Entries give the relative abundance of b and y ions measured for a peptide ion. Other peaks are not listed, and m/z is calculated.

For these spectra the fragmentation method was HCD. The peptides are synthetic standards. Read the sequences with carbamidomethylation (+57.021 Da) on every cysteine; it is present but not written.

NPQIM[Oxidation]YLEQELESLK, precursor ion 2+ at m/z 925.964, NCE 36
m=147.11 i=35 y1
m=212.10 i=21 b2
m=260.20 i=17 y2
m=340.16 i=100 b3
m=347.23 i=51 y3
m=453.25 i=16 b4
m=476.27 i=35 y4
m=589.36 i=36 y5
m=600.28 i=9 b5
m=718.40 i=21 y6
m=763.34 i=8 b6
m=846.46 i=21 y7
m=868.94 i=2 y14²⁺
m=876.43 i=5 b7
m=975.50 i=28 y8
m=1005.47 i=3 b8
m=1088.58 i=24 y9
m=1133.53 i=2 b9
m=1251.65 i=25 y10
m=1262.57 i=2 b10
m=1398.68 i=7 y11
m=1511.77 i=3 y12

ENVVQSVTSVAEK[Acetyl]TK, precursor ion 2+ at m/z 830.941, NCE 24
m=147.11 i=4 y1
m=244.09 i=34 b2
m=248.16 i=8 y2
m=343.16 i=74 b3
m=418.27 i=13 y3
m=442.23 i=36 b4
m=547.31 i=16 y4
m=570.29 i=16 b5
m=610.33 i=15 y11²⁺
m=618.35 i=33 y5
m=657.32 i=10 b6
m=659.86 i=8 y12²⁺
m=709.40 i=3 y13²⁺
m=717.41 i=13 y6
m=756.39 i=10 b7
m=804.45 i=33 y7
m=857.44 i=6 b8
m=905.49 i=100 y8
m=944.47 i=1 b9
m=1004.56 i=32 y9
m=1091.59 i=95 y10
m=1114.57 i=2 b11
m=1219.65 i=98 y11
m=1318.72 i=45 y12
m=1413.72 i=1 b13
m=1417.79 i=6 y13

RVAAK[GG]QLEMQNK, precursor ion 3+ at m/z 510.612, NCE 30
m=147.11 i=14 y1
m=256.18 i=7 b2
m=261.16 i=31 y2
m=320.70 i=30 b5²⁺
m=327.21 i=20 b3
m=381.69 i=2 y6²⁺
m=384.73 i=22 b6²⁺
m=389.21 i=12 y3
m=398.25 i=64 b4
m=441.27 i=16 b7²⁺
m=505.79 i=10 b8²⁺
m=520.25 i=61 y4
m=566.79 i=4 y8²⁺
m=571.31 i=4 b9²⁺
m=602.31 i=4 y9²⁺
m=635.34 i=6 b10²⁺
m=640.39 i=26 b5
m=649.30 i=100 y5
m=762.38 i=86 y6
m=768.45 i=23 b6
m=881.53 i=3 b7
m=890.44 i=22 y7
m=1010.57 i=5 b8

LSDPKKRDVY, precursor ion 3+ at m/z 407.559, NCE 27
m=182.08 i=2 y1
m=201.12 i=2 b2
m=281.15 i=1 y2
m=316.15 i=3 b3
m=404.74 i=2 y6²⁺
m=453.26 i=100 y7²⁺
m=470.76 i=1 b8²⁺
m=510.78 i=7 y8²⁺
m=520.30 i=1 b9²⁺
m=552.28 i=2 y4
m=554.29 i=61 y9²⁺
m=680.37 i=7 y5
m=808.47 i=3 y6
m=905.52 i=2 y7

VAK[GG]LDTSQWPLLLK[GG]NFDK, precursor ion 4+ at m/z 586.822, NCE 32
m=147.11 i=18 y1
m=171.11 i=24 b2
m=262.14 i=17 y2
m=321.18 i=3 b5²⁺
m=371.71 i=4 b6²⁺
m=401.24 i=3 y9³⁺
m=409.21 i=12 y3
m=413.25 i=25 b3
m=415.22 i=3 b7²⁺
m=439.74 i=11 y6²⁺
m=496.28 i=11 y7²⁺
m=523.25 i=43 y4
m=526.33 i=12 b4
m=552.82 i=3 y8²⁺
m=572.29 i=15 b9²⁺
m=601.35 i=100 y9²⁺
m=620.82 i=8 b10²⁺
m=641.36 i=15 b5
m=677.36 i=3 b11²⁺
m=694.39 i=42 y10²⁺
m=725.39 i=4 y16³⁺
m=742.41 i=12 b6
m=765.39 i=66 y5
m=829.44 i=10 b7
m=878.47 i=73 y6
m=957.50 i=29 b8
m=991.56 i=71 y7
m=1104.64 i=27 y8
m=1143.58 i=8 b9
m=1201.69 i=63 y9
m=1387.77 i=4 y10

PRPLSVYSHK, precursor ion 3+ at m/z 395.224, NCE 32
m=147.11 i=14 y1
m=176.11 i=2 b3²⁺
m=232.65 i=11 b4²⁺
m=254.16 i=67 b2
m=267.64 i=13 y4²⁺
m=276.17 i=22 b5²⁺
m=284.17 i=49 y2
m=317.17 i=3 y5²⁺
m=351.21 i=7 b3
m=371.20 i=55 y3
m=464.30 i=46 b4
m=534.27 i=81 y4
m=543.81 i=5 y9²⁺
m=551.33 i=100 b5
m=633.34 i=19 y5
m=650.40 i=28 b6
m=720.37 i=15 y6
m=813.46 i=2 b7
m=833.45 i=2 y7
m=900.49 i=2 b8

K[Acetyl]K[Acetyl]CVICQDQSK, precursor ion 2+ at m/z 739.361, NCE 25
m=147.11 i=4 y1
m=234.14 i=12 y2
m=341.22 i=72 b2
m=362.20 i=10 y3
m=477.23 i=13 y4
m=501.25 i=29 b3
m=569.26 i=2 y9²⁺
m=600.32 i=29 b4
m=605.29 i=12 y5
m=654.31 i=10 y10²⁺
m=666.31 i=3 b10²⁺
m=713.40 i=32 b5
m=765.32 i=69 y6
m=873.43 i=5 b6
m=878.40 i=45 y7
m=977.47 i=25 y8
m=1001.49 i=4 b7
m=1116.52 i=6 b8
m=1137.50 i=100 y9
m=1244.58 i=4 b9
m=1307.61 i=8 y10
m=1331.61 i=2 b10

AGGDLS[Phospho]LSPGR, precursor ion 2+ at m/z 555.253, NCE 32
m=129.07 i=21 b2
m=175.12 i=17 y1
m=186.09 i=18 b3
m=232.14 i=5 y2
m=301.11 i=36 b4
m=329.19 i=72 y3
m=414.20 i=5 b5
m=416.23 i=100 y4
m=529.31 i=35 y5
m=696.31 i=26 y6
m=809.39 i=4 y7
m=924.42 i=3 y8
m=981.44 i=3 y9

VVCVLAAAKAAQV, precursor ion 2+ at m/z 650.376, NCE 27
m=118.09 i=5 y1
m=199.14 i=29 b2
m=246.14 i=17 y2
m=317.18 i=3 y3
m=359.17 i=99 b3
m=388.22 i=2 y4
m=458.24 i=45 b4
m=492.29 i=6 b10²⁺
m=516.31 i=26 y5
m=527.81 i=3 b11²⁺
m=551.31 i=16 y11²⁺
m=571.33 i=20 b5
m=587.35 i=40 y6
m=591.84 i=7 b12²⁺
m=600.84 i=2 y12²⁺
m=642.36 i=21 b6
m=658.39 i=62 y7
m=713.40 i=14 b7
m=729.43 i=100 y8
m=784.44 i=9 b8
m=842.51 i=96 y9
m=941.58 i=35 y10
m=983.57 i=9 b10
m=1054.61 i=23 b11
m=1101.61 i=30 y11
m=1182.67 i=5 b12

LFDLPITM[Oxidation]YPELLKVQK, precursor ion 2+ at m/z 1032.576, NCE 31
m=147.11 i=2 y1
m=261.16 i=11 b2
m=275.17 i=7 y2
m=374.24 i=11 y3
m=376.19 i=100 b3
m=489.27 i=6 b4
m=502.33 i=13 y4
m=586.32 i=6 b5
m=615.42 i=6 y5
m=683.38 i=6 y11²⁺
m=699.41 i=3 b6
m=728.50 i=4 y6
m=739.92 i=2 y12²⁺
m=788.44 i=53 y13²⁺
m=844.99 i=8 y14²⁺
m=857.55 i=2 y7
m=902.50 i=2 y15²⁺
m=947.49 i=2 b8
m=954.60 i=29 y8
m=1110.55 i=2 b9
m=1117.66 i=15 y9
m=1264.70 i=6 y10
m=1365.74 i=11 y11
m=1478.83 i=3 y12
m=1575.88 i=13 y13